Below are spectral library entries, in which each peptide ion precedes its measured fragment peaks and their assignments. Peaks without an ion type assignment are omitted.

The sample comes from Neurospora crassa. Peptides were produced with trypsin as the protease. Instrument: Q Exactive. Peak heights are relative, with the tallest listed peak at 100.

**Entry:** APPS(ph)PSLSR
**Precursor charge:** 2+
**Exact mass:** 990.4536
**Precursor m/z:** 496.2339
No.,m/z,RelativeIntensity,annotation
1,112.087,9,imm. R-NH3
2,141.102,75,a2
3,158.093,9,y1-NH3
4,169.098,31,b2
5,175.119,58,y1
6,314.675,8,y6-H3PO4^2+
7,362.112,10,internal PPS(ph)
8,411.730,14,y8-H3PO4^2+
9,460.716,32,y8^2+
10,559.320,43,y5
11,628.340,11,y6-H3PO4
12,725.395,100,y7-H3PO4
Assignment confidence: 0.99